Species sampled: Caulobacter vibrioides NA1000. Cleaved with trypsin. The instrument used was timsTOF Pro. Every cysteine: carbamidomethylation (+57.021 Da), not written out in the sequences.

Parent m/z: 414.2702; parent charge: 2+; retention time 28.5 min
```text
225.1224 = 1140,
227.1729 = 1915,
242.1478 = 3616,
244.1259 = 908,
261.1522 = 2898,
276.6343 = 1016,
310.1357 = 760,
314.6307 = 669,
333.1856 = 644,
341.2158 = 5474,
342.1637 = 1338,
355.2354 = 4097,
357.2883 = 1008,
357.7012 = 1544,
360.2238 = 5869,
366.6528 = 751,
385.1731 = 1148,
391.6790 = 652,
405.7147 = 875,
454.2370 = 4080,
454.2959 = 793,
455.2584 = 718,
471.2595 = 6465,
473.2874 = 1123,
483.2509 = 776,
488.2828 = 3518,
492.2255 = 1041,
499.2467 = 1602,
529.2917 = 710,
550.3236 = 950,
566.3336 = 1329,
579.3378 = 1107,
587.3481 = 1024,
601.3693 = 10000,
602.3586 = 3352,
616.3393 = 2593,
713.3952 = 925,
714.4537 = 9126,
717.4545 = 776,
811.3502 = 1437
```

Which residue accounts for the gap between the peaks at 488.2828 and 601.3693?
They sit 113.0865 apart, and that matches leucine or isoleucine (L/I) (residue mass 113.0841).

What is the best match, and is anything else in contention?
ILLQVNK - 0.99

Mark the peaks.
b2 at 227.1729 | internal LQ at 242.1478 | y2-NH3 at 244.1259 | y2 at 261.1522 | internal LQV at 341.2158 | internal LLQ at 355.2354 | y3 at 360.2238 | internal LQVN at 455.2584 | y4-NH3 at 471.2595 | y4 at 488.2828 | y5 at 601.3693 | y6 at 714.4537

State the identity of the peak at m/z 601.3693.
m/z 601.3693 is identified as y5, representing the last 5 residues (LQVNK), charge 1+.

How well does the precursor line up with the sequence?
From the calculated m/z, 414.2711, an error of -2.2 ppm follows.